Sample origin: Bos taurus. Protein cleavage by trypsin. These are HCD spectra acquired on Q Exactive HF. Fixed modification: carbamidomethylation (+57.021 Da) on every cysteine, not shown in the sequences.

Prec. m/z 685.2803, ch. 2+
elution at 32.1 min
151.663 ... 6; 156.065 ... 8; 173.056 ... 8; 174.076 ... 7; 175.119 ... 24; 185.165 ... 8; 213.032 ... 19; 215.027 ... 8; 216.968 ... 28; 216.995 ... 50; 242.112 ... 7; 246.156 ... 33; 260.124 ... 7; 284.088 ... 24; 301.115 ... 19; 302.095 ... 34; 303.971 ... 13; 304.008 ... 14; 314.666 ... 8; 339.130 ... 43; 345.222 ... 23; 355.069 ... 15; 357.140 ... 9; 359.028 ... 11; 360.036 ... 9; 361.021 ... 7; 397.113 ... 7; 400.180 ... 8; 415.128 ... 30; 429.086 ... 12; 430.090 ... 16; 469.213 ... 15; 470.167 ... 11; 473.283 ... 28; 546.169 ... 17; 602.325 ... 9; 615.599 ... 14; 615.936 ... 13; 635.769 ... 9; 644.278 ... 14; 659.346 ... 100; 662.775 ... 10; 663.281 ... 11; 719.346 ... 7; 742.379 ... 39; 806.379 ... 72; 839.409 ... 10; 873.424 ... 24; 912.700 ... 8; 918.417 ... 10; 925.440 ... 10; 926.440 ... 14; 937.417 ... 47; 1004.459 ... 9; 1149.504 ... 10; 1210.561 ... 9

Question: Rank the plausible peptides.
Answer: EGDMMM(ox)GEQVAR
Probability correct: 99%

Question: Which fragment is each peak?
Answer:
m/z 173.06: int. GD
m/z 175.12: y1
m/z 246.16: y2
m/z 284.09: b3-18
m/z 302.10: b3
m/z 345.22: y3
m/z 415.13: b4-18
m/z 469.21: y8(2+)
m/z 473.28: y4
m/z 546.17: b5-18
m/z 602.33: y5
m/z 659.35: y6
m/z 742.38: y7-64
m/z 806.38: y7
m/z 873.42: y8-64
m/z 937.42: y8
m/z 1004.46: y9-64

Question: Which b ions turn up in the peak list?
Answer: b3.

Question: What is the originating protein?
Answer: Prostaglandin reductase 1 (PTGR1, Q3SZJ4), residues 59 to 70.

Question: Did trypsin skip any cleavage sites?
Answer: The peptide contains none.

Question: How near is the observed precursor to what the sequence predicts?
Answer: The error is -0.8 ppm, given a calculated m/z of 685.2809.